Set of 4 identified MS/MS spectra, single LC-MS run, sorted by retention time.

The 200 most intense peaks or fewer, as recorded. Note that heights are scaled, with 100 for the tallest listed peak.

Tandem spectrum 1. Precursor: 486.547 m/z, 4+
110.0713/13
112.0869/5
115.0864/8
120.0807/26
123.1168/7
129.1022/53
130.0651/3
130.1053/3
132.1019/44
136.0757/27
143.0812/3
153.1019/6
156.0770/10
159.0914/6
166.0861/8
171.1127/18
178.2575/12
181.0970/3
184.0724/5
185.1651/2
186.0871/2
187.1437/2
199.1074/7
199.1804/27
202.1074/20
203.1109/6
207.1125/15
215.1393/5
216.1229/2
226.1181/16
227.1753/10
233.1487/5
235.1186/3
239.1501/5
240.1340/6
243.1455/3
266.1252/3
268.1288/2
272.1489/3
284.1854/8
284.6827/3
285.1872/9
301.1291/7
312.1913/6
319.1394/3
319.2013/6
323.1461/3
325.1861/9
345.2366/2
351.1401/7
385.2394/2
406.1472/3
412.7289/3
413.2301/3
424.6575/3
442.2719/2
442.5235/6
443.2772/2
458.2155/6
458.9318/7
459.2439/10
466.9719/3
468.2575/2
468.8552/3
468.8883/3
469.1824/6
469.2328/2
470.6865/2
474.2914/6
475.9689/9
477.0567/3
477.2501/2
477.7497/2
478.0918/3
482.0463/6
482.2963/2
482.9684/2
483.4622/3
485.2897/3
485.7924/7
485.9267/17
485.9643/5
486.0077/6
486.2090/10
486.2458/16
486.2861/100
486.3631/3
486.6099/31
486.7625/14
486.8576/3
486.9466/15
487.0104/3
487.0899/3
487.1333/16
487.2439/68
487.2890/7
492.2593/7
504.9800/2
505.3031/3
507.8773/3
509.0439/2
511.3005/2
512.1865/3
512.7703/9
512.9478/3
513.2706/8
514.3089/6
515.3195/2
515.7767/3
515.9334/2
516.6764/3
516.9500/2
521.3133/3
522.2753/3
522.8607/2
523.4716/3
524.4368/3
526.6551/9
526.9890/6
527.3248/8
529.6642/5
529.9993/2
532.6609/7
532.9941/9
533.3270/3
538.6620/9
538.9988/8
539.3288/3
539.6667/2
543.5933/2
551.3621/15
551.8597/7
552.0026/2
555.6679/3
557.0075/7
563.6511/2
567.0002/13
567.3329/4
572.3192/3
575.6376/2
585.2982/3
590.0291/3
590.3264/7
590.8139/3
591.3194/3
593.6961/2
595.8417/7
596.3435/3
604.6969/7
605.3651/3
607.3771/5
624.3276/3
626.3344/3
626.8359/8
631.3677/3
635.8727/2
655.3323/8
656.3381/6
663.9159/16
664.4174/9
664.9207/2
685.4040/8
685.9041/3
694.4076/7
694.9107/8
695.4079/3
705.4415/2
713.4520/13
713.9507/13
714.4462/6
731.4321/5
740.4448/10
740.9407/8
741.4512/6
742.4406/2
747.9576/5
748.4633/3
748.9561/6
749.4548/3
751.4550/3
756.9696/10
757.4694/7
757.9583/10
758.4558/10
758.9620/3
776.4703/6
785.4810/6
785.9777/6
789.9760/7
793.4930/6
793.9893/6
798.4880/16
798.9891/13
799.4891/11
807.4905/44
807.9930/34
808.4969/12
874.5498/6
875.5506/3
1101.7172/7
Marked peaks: 112.0869 (imm(R-NH3)), 132.1019 (y1), 136.0757 (imm(Y)), 199.1804 (a2), 215.1393 (y2-H2O), 227.1753 (b2), 233.1487 (y2), 312.1913 (y3-H2O), 325.1861 (internal VPQ), 475.9689 (b12 3+), 482.0463 (parent-H2O 4+), 482.2963 (parent-NH3 4+), 504.9800 (b13 3+), 513.2706 (internal PQVST), 538.6620 (b14 3+), 538.9988 (b14 3+ isotope), 539.3288 (b14 3+ 2nd isotope), 539.6667 (b14 3+ 3rd isotope), 551.3621 (b9 2+), 551.8597 (b9 2+ isotope), 604.6969 (b16 3+), 663.9159 (b11 2+), 664.4174 (b11 2+ isotope), 664.9207 (b11 2+ 2nd isotope), 713.4520 (b12 2+), 713.9507 (b12 2+ isotope), 714.4462 (b12 2+ 2nd isotope), 747.9576 (b13-H2O 2+), 748.4633 (b13-H2O 2+ isotope), 756.9696 (b13 2+), 757.4694 (b13 2+ isotope), 798.4880 (b14-H2O 2+), 798.9891 (b14-H2O 2+ isotope), 799.4891 (b14-H2O 2+ 2nd isotope), 807.4905 (b14 2+), 807.9930 (b14 2+ isotope), 808.4969 (b14 2+ 2nd isotope), 874.5498 (b7), 875.5506 (b7 isotope), 1101.7172 (b9)
Proposed sequence: LLVRYTKKVPQVSTPTL [0.99]
Mods: none
From protein: Albumin (ALB, P02768)
Location: 431-447
Stretches of unproven order: V3-K7, K8-V9, P10-Q11

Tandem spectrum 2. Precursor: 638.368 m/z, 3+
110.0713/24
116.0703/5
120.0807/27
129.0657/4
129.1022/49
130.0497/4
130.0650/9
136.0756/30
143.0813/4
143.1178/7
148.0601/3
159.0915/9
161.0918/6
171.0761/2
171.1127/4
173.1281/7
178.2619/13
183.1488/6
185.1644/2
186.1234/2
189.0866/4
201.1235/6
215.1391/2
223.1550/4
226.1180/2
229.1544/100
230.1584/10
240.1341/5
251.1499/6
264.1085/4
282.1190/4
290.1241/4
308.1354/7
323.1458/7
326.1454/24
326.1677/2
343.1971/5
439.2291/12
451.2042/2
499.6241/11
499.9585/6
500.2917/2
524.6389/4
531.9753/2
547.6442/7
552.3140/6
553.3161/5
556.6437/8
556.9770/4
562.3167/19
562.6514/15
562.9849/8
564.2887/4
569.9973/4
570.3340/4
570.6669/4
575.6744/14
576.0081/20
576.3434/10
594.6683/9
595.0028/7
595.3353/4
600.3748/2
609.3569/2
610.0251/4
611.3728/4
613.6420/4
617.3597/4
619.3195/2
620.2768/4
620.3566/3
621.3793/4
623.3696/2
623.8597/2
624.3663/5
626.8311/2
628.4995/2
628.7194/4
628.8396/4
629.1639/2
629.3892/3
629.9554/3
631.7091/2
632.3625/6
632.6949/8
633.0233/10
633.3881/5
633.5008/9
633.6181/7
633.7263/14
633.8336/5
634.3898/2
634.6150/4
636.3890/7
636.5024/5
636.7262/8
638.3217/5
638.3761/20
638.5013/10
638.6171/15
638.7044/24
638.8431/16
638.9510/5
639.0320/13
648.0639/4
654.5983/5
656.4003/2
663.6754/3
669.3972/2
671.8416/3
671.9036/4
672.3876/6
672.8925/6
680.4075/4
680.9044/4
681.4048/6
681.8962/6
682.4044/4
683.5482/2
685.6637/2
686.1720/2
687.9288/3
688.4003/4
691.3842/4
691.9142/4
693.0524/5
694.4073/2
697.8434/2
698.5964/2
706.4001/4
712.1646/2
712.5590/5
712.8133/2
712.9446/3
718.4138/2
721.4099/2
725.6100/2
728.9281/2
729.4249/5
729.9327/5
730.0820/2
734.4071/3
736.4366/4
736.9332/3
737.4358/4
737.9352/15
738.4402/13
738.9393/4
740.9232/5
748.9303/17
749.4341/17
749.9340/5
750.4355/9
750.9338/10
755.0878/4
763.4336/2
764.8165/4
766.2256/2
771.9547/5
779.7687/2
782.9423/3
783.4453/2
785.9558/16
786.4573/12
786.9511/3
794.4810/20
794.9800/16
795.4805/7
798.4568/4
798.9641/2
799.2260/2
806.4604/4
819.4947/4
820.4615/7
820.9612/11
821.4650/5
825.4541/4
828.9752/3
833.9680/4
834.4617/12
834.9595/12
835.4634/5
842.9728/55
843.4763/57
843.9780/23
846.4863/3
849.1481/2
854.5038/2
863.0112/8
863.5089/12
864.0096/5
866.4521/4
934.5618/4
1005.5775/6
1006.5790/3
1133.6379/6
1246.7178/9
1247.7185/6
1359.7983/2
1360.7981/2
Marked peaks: 110.0713 (imm(H)), 159.0915 (imm(W)), 161.0918 (a2), 171.0761 (b2-H2O), 189.0866 (b2), 223.1550 (internal HI-CO), 229.1544 (y2), 230.1584 (y2 isotope), 251.1499 (internal HI), 308.1354 (b3-H2O), 323.1458 (internal HAN), 326.1454 (b3), 326.1677 (y3-NH3), 343.1971 (y3), 439.2291 (b4), 552.3140 (b5), 575.6744 (y14 3+), 576.0081 (y14 3+ isotope), 576.3434 (y14 3+ 2nd isotope), 609.3569 (y15 3+), 617.3597 (y10 2+), 623.3696 (b10-H2O 2+), 623.8597 (b10-NH3 2+), 632.3625 (b10 2+), 632.6949 (parent-NH3 3+), 672.8925 (b11-H2O 2+), 681.8962 (b11 2+), 729.4249 (y12-NH3 2+), 729.9327 (y12-NH3 2+ isotope), 737.9352 (y12 2+), 738.4402 (y12 2+ isotope), 738.9393 (y12 2+ 2nd isotope), 785.9558 (b13 2+), 786.4573 (b13 2+ isotope), 794.4810 (y13 2+), 794.9800 (y13 2+ isotope), 795.4805 (y13 2+ 2nd isotope), 806.4604 (y7), 833.9680 (b14-H2O 2+), 834.4617 (b14-NH3 2+), 834.9595 (b14-NH3 2+ isotope), 835.4634 (b14-NH3 2+ 2nd isotope), 842.9728 (b14 2+), 843.4763 (b14 2+ isotope), 843.9780 (b14 2+ 2nd isotope), 854.5038 (y14-NH3 2+), 863.0112 (y14 2+), 863.5089 (y14 2+ isotope), 864.0096 (y14 2+ 2nd isotope), 866.4521 (b7), 934.5618 (y8), 1246.7178 (b10-NH3), 1247.7185 (b10-NH3 isotope)
Proposed sequence: STHILQWLKRVHANPL [0.99]
Mods: none
From protein: Apolipoprotein B-100 (APOB, P04114)
Location: 391-406
Stretches of unproven order: H12-A13, P15-L16

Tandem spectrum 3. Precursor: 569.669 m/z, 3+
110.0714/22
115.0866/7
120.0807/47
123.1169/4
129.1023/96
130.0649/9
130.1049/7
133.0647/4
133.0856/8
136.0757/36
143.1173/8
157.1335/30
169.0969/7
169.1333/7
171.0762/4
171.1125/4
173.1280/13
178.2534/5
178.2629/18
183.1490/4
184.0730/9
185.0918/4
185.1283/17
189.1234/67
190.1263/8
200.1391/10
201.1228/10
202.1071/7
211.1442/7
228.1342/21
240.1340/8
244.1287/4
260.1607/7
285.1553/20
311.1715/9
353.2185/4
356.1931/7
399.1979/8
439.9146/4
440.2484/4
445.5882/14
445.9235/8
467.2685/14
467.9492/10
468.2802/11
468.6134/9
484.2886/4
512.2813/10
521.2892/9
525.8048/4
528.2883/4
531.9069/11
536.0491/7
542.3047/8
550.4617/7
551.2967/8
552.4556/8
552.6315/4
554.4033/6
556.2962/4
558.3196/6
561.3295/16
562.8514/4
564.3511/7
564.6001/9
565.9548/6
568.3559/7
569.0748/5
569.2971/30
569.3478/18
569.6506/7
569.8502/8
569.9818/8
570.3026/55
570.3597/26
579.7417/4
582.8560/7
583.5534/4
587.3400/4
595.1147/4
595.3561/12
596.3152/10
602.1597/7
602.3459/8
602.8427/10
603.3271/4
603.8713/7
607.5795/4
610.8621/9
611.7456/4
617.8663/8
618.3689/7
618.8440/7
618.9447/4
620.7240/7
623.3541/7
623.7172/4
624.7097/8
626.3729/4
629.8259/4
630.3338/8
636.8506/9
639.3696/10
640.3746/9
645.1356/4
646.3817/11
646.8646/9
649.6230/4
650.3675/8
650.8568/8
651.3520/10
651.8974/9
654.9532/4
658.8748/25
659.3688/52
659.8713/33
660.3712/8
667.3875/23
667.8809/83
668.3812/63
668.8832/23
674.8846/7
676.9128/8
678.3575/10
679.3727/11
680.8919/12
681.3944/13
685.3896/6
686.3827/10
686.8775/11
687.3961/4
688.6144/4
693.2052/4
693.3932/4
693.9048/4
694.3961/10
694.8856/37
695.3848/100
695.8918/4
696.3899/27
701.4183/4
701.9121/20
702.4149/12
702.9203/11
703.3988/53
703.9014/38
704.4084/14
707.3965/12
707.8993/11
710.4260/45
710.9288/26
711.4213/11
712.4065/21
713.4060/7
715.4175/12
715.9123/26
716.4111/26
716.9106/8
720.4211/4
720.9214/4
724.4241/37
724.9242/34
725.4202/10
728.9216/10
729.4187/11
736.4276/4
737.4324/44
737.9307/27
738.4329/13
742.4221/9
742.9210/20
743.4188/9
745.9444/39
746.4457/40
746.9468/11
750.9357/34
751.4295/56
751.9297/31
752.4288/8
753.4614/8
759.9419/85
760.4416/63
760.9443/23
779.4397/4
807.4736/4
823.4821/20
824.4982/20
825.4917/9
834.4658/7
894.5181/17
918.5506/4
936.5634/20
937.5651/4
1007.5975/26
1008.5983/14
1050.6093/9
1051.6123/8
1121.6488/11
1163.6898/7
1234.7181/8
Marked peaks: 171.1125 (y2-H2O), 189.1234 (y2), 190.1263 (y2 isotope), 260.1607 (y3), 285.1553 (internal LNG), 311.1715 (b3), 356.1931 (internal NGIA), 399.1979 (internal NLNG), 467.2685 (b4), 484.2886 (internal VREV), 525.8048 (b9 2+), 596.3152 (b5), 639.3696 (b11 2+), 658.8748 (b12-H2O 2+), 659.3688 (b12-NH3 2+), 659.8713 (b12-NH3 2+ isotope), 660.3712 (b12-NH3 2+ 2nd isotope), 667.3875 (a6), 667.8809 (b12 2+), 668.3812 (b12 2+ isotope), 668.8832 (b12 2+ 2nd isotope), 678.3575 (b6-NH3), 695.3848 (b6), 696.3899 (b6 isotope), 715.4175 (b13-H2O 2+), 715.9123 (b13-NH3 2+), 716.4111 (b13-NH3 2+ isotope), 716.9106 (b13-NH3 2+ 2nd isotope), 724.4241 (b13 2+), 724.9242 (b13 2+ isotope), 725.4202 (b13 2+ 2nd isotope), 750.9357 (b14-H2O 2+), 751.4295 (b14-NH3 2+), 751.9297 (b14-NH3 2+ isotope), 752.4288 (b14-NH3 2+ 2nd isotope), 759.9419 (b14 2+), 760.4416 (b14 2+ isotope), 760.9443 (b14 2+ 2nd isotope), 807.4736 (b15-H2O 2+), 823.4821 (b7), 918.5506 (b8-H2O), 936.5634 (b8), 937.5651 (b8 isotope), 1050.6093 (b9), 1051.6123 (b9 isotope), 1163.6898 (b10)
Proposed sequence: NPVREVKINLNGIAIG [0.99]
Mods: none
From protein: Probable serine carboxypeptidase CPVL (CPVL, Q9H3G5)
Location: 221-236
Stretches of unproven order: N1-V3, I15-G16

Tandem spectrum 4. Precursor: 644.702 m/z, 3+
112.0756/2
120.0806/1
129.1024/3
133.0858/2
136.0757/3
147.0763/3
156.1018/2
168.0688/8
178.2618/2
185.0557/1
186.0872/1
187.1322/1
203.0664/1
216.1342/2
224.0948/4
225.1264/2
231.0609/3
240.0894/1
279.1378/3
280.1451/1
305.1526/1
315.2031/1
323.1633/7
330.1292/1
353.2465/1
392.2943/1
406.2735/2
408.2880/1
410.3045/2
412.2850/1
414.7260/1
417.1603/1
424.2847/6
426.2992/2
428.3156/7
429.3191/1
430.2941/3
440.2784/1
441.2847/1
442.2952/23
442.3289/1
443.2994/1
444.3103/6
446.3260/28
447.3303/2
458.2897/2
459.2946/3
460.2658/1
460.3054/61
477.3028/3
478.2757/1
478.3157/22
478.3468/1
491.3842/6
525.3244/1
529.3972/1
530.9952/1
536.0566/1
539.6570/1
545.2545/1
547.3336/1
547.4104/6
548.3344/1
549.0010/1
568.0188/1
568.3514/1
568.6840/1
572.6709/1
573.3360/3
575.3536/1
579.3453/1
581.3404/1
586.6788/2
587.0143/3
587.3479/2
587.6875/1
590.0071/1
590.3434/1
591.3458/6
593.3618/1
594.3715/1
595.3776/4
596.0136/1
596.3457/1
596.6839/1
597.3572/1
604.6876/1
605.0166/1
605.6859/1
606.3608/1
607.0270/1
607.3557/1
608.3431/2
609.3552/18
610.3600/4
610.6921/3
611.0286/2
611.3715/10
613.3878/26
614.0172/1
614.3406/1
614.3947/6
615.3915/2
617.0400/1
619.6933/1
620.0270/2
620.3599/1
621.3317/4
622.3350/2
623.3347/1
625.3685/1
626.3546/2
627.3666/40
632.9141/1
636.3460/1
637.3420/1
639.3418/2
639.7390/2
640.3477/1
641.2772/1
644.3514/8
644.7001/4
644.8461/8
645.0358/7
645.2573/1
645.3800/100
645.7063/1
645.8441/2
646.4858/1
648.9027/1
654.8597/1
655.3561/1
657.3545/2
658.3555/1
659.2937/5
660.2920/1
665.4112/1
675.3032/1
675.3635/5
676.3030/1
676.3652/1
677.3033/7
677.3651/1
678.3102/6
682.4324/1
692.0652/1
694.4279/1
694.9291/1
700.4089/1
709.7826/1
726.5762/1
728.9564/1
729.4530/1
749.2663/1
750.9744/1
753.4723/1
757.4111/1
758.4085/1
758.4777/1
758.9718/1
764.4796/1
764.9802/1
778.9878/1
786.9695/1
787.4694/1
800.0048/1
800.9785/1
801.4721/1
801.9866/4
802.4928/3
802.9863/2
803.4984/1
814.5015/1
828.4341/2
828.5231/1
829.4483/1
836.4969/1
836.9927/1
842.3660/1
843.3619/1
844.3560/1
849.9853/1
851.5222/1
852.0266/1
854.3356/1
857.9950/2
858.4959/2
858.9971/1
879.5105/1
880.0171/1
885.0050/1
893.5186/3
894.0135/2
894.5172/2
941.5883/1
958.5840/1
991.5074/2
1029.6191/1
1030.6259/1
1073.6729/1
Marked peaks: 136.0757 (imm(Y)), 147.0763 (y2), 203.0664 (a2), 231.0609 (b2), 330.1292 (b3), 414.7260 (b8 2+), 417.1603 (b4), 545.2545 (b5), 568.0188 (y16 3+), 568.3514 (y16 3+ isotope), 568.6840 (y16 3+ 2nd isotope), 606.3608 (y17 3+), 644.7001 (parent 3+), 645.0358 (parent 3+ isotope), 694.4279 (y13 2+), 694.9291 (y13 2+ isotope), 700.4089 (y7), 757.4111 (b7), 758.4085 (b7 isotope), 758.4777 (y14 2+), 800.9785 (b14 2+), 801.9866 (y15 2+), 802.4928 (y15 2+ isotope), 828.4341 (b8), 851.5222 (y16 2+), 852.0266 (y16 2+ isotope), 857.9950 (b15 2+), 858.4959 (b15 2+ isotope), 858.9971 (b15 2+ 2nd isotope), 885.0050 (b16-NH3 2+), 893.5186 (b16 2+), 894.0135 (b16 2+ isotope), 894.5172 (b16 2+ 2nd isotope), 941.5883 (y9), 991.5074 (b9)
Proposed sequence: DDVSKVIAYLKRLVNAAG [0.90]
Mods: none
From protein: Secretogranin-2 (SCG2, P13521)
Location: 305-322
Stretches of unproven order: V6-I7, L10-K11, R12-V14, A17-G18

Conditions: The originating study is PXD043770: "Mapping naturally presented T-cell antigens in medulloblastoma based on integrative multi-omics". Organism: Homo sapiens. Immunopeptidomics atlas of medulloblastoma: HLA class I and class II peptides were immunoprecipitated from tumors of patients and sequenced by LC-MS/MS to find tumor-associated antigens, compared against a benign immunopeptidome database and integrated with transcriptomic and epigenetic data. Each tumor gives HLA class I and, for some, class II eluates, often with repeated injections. Sample details: material: brain tumor tissue; clinical group: medulloblastoma; extract: HLA class II immunoprecipitation (Tü39 and L243). Was there a digestion step? No, the peptides were measured without protease treatment. Fragmentation: HCD; instrument: Orbitrap Fusion Lumos.